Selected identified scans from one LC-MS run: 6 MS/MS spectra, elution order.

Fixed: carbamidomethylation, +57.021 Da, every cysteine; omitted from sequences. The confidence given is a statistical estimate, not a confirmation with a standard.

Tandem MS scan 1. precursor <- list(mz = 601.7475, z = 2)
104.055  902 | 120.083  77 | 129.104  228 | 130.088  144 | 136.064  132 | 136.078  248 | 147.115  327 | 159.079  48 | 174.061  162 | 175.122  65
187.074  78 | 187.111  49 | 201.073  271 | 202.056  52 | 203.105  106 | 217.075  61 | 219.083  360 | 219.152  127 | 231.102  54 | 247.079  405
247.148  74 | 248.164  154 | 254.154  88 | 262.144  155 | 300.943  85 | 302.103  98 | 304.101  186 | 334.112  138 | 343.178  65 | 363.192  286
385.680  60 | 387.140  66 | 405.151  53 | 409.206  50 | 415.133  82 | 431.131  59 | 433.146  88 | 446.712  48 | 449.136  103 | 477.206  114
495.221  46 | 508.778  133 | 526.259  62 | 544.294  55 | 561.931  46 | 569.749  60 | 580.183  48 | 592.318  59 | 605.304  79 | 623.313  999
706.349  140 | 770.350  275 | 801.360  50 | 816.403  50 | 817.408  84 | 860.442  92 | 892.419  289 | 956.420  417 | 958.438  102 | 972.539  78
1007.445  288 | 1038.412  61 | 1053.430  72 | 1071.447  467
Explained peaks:
| m/z | ion |
|---|---|
| 147.12 | y1+ +K |
| 262.14 | y2+ +D |
| 363.19 | y3+ +T |
| 526.26 | y4+ +Y |
| 623.31 | y5+ +P |
| 770.35 | y6+ +M[+15.9949] |
| 385.68 | y6++ |
| 956.42 | y8+ +GE |
| 1071.45 | y9+ +D |
| 247.08 | b2+ +MD |
| 304.10 | b3+ +G |
| 433.15 | b4+ +E |
| 580.18 | b5+ +M[+15.9949] |
| 129.10 | y1-H2O+ |
| 130.09 | y1-NH3+ |
| 605.30 | y5-H2O+ |
| 706.35 | y6-CH4SO+ |
| 892.42 | y8-CH4SO+ |
| 1007.45 | y9-CH4SO+ |
| 1053.43 | y9-H2O+ |
| 415.13 | b4-H2O+ |
| 219.08 | a2+ |
| 405.15 | a4+ |
| 569.75 | parent-CH4SO++ |
| 159.08 | GE-CO internal |
| 187.07 | GE internal |
| 302.10 | DGE internal |
| 334.11 | GEM[+15.9949] internal |
| 477.21 | PYTD internal |
| 104.06 | immonium M |
| 136.08 | immonium Y |
Candidate peptides:
* MDGEM[+15.9949]PYTDK: very strong, 99%
Molecular formula: C49H75N11O20S2
Mass error: +14.4 ppm
Bonds covered: 9 of 9

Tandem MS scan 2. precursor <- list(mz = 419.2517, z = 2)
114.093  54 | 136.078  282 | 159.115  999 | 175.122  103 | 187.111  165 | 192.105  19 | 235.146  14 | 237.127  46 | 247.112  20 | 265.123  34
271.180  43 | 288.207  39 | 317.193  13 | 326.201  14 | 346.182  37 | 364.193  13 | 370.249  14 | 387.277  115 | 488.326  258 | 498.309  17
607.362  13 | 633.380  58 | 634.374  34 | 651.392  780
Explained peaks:
| m/z | ion |
|---|---|
| 175.12 | y1+ +R |
| 288.21 | y2+ +I |
| 387.28 | y3+ +V |
| 488.33 | y4+ +T |
| 651.39 | y5+ +Y |
| 326.20 | y5++ |
| 187.11 | b2+ +SV |
| 271.18 | y2-NH3+ |
| 370.25 | y3-NH3+ |
| 633.38 | y5-H2O+ |
| 317.19 | y5-H2O++ |
| 159.12 | a2+ |
| 237.13 | YT-CO internal |
| 247.11 | YT-H2O internal |
| 265.12 | YT internal |
| 346.18 | VYT-H2O internal |
| 364.19 | VYT internal |
| 136.08 | immonium Y |
Candidate peptides:
* SVYTVIR: very strong, 99%
Molecular formula: C38H64N10O11
Mass error: +15.8 ppm
Bonds covered: 5 of 6

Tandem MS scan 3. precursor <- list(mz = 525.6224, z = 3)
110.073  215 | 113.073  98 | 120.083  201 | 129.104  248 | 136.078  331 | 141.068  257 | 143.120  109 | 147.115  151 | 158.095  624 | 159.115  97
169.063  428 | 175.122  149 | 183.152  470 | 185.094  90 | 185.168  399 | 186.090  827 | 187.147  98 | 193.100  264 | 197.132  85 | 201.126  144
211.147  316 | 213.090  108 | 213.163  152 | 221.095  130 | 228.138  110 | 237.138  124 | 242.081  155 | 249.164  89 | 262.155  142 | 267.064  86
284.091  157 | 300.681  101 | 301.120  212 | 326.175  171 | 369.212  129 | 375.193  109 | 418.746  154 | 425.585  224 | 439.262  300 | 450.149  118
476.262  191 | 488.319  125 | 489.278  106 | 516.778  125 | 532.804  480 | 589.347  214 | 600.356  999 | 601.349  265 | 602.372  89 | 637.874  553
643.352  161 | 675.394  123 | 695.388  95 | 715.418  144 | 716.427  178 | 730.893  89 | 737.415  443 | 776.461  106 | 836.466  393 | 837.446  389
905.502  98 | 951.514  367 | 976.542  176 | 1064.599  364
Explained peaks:
| m/z | ion |
|---|---|
| 175.12 | y1+ +R |
| 262.16 | y2+ +S |
| 600.36 | y5+ +PQI |
| 300.68 | y5++ |
| 737.42 | y6+ +H |
| 369.21 | y6++ |
| 418.75 | y7++ +V |
| 951.51 | y8+ +D |
| 476.26 | y8++ |
| 1064.60 | y9+ +L |
| 532.80 | y9++ |
| 589.35 | y10++ +I |
| 637.87 | y11++ +P |
| 425.59 | y11+++ |
| 695.39 | y12++ +D |
| 186.09 | b2+ +NA |
| 301.12 | b3+ +D |
| 169.06 | b2-NH3+ |
| 284.09 | b3-NH3+ |
| 158.10 | a2+ |
| 183.15 | PI-CO internal |
| 185.09 | DP-CO internal |
| 201.13 | IS internal |
| 211.15 | PI internal |
| 213.09 | DP internal |
| 237.14 | VH internal |
| 326.18 | DPI internal |
| 439.26 | DPIL internal |
| 675.39 | PILDVH internal |
| 110.07 | immonium H |
Candidate peptides:
* NADPILDVHPQISR: very strong, 99%
Molecular formula: C68H111N21O22
Mass error: +15.3 ppm
Bonds covered: 10 of 13

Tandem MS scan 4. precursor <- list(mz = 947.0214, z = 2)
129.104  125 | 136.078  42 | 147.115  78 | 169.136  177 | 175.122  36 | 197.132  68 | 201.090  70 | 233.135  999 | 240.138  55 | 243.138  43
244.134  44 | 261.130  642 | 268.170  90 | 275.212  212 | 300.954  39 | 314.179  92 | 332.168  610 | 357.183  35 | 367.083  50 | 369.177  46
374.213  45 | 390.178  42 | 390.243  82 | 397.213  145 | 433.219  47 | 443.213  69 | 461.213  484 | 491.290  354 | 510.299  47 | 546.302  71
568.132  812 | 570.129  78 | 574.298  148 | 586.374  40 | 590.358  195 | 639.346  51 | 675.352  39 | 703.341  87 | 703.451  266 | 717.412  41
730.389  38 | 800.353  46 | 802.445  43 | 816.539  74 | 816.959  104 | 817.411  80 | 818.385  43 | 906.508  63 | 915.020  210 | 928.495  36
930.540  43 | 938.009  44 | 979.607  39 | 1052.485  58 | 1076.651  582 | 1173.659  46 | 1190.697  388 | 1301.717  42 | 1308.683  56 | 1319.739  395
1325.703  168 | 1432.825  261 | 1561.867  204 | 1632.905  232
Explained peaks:
| m/z | ion |
|---|---|
| 147.12 | y1+ +K |
| 275.21 | y2+ +K |
| 390.24 | y3+ +D |
| 491.29 | y4+ +T |
| 590.36 | y5+ +V |
| 703.45 | y6+ +L |
| 1076.65 | y9+ +PYI |
| 1190.70 | y10+ +N |
| 1319.74 | y11+ +E |
| 1432.83 | y12+ +L |
| 1561.87 | y13+ +E |
| 1632.91 | y14+ +A |
| 816.96 | y14++ |
| 261.13 | b2+ +M[+15.9949]I |
| 332.17 | b3+ +A |
| 461.21 | b4+ +E |
| 574.30 | b5+ +L |
| 703.34 | b6+ +E |
| 129.10 | y1-H2O+ |
| 1173.66 | y10-NH3+ |
| 1301.72 | y11-H2O+ |
| 197.13 | b2-CH4SO+ |
| 268.17 | b3-CH4SO+ |
| 397.21 | b4-CH4SO+ |
| 510.30 | b5-CH4SO+ |
| 639.35 | b6-CH4SO+ |
| 800.35 | b7-NH3+ |
| 233.14 | a2+ |
| 433.22 | a4+ |
| 546.30 | a5+ |
| 675.35 | a6+ |
| 915.02 | parent-CH4SO++ |
| 938.01 | parent-H2O++ |
| 201.09 | AE internal |
| 243.14 | EL internal |
| 244.13 | DK internal |
| 357.18 | LEN internal |
| 374.21 | PYI internal |
| 136.08 | immonium Y |
Candidate peptides:
* M[+15.9949]IAELENPYILVTDKK: very strong, 99%
Molecular formula: C85H141N19O27S
Mass error: +16.8 ppm
Bonds covered: 12 of 15

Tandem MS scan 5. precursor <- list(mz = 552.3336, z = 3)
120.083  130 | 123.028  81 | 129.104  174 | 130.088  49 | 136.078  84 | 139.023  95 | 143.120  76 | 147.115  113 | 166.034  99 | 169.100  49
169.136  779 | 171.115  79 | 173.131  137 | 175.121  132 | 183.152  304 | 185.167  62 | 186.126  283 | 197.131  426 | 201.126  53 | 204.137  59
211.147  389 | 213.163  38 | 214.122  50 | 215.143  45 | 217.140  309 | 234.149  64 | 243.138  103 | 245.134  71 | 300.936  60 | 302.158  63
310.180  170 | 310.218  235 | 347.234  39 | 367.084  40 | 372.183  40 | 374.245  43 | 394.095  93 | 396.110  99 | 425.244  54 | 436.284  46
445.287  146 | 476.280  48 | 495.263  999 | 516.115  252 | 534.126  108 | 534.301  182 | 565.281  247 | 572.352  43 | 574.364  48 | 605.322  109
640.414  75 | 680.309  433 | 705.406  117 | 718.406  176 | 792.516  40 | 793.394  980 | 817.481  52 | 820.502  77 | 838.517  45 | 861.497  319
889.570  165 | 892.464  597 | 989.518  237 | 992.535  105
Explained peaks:
| m/z | ion |
|---|---|
| 147.12 | y1+ +K |
| 234.15 | y2+ +S |
| 347.23 | y3+ +I |
| 476.28 | y4+ +E |
| 605.32 | y5+ +E |
| 718.41 | y6+ +L |
| 817.48 | y7+ +V |
| 171.12 | b2+ +VA |
| 640.41 | b6+ |
| 838.52 | b8+ +PT |
| 129.10 | y1-H2O+ |
| 130.09 | y1-NH3+ |
| 820.50 | b8-H2O+ |
| 143.12 | a2+ |
Candidate peptides:
* VALKLDPTVLEEISK: strong, 90%
Molecular formula: C75H131N17O24
Mass error: +14.3 ppm
Bonds covered: 9 of 14

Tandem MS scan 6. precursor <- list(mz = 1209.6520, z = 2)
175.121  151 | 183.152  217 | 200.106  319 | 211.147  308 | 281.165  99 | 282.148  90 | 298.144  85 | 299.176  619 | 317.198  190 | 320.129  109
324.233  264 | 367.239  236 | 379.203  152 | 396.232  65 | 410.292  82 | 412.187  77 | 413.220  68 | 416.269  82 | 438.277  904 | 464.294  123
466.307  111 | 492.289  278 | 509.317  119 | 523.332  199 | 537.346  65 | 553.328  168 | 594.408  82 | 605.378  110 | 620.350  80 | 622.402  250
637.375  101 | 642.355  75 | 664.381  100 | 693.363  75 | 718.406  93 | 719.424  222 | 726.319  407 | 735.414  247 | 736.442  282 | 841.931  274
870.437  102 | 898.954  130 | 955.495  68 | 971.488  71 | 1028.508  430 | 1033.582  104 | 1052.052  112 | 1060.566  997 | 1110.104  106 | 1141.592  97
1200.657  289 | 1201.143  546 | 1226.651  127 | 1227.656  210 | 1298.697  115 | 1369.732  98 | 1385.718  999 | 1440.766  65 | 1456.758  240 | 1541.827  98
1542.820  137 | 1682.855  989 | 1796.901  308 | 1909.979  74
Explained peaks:
| m/z | ion |
|---|---|
| 175.12 | y1+ +R |
| 317.20 | y3+ +AA |
| 416.27 | y4+ +V |
| 553.33 | y5+ +H |
| 870.44 | y8+ +GME |
| 971.49 | y9+ +T |
| 1028.51 | y10+ +G |
| 1141.59 | y11+ +I |
| 1385.72 | y13+ +PF |
| 693.36 | y13++ |
| 1456.76 | y14+ +A |
| 1682.86 | y16+ +PE |
| 841.93 | y16++ |
| 1796.90 | y17+ +N |
| 898.95 | y17++ |
| 1909.98 | y18+ +L |
| 955.50 | y18++ |
| 1060.57 | y20++ +PL |
| 1110.10 | y21++ +V |
| 200.11 | b2+ +QA |
| 299.18 | b3+ +V |
| 396.23 | b4+ +P |
| 509.32 | b5+ +L |
| 622.40 | b6+ +L |
| 736.44 | b7+ +N |
| 1033.58 | b10+ +PEA |
| 1052.05 | y20-NH3++ |
| 281.17 | b3-H2O+ |
| 282.15 | b3-NH3+ |
| 379.20 | b4-NH3+ |
| 492.29 | b5-NH3+ |
| 605.38 | b6-NH3+ |
| 719.42 | b7-NH3+ |
| 594.41 | a6+ |
| 1201.14 | parent-NH3++ |
| 183.15 | PL-CO internal |
| 211.15 | PL internal |
| 298.14 | PEA internal |
| 324.23 | PLL internal |
| 412.19 | NPEA internal |
| 438.28 | PLLN internal |
Candidate peptides:
* QAVPLLNPEAPFIGTGMEHVAAR: very strong, 99%
Molecular formula: C108H172N30O31S
Mass error: +15.3 ppm
Bonds covered: 16 of 22

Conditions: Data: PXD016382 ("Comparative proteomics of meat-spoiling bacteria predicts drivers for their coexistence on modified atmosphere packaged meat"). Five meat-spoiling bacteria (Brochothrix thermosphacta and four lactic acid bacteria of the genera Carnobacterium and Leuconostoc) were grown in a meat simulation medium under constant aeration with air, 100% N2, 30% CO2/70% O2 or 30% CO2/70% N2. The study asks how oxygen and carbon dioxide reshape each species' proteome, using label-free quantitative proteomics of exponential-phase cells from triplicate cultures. The sample: material: bacterial cells; medium: meat simulation medium; time: exponential growth phase. Proteolysis: trypsin. The fragmentation method was HCD, and the measurements were made on Q Exactive HF-X.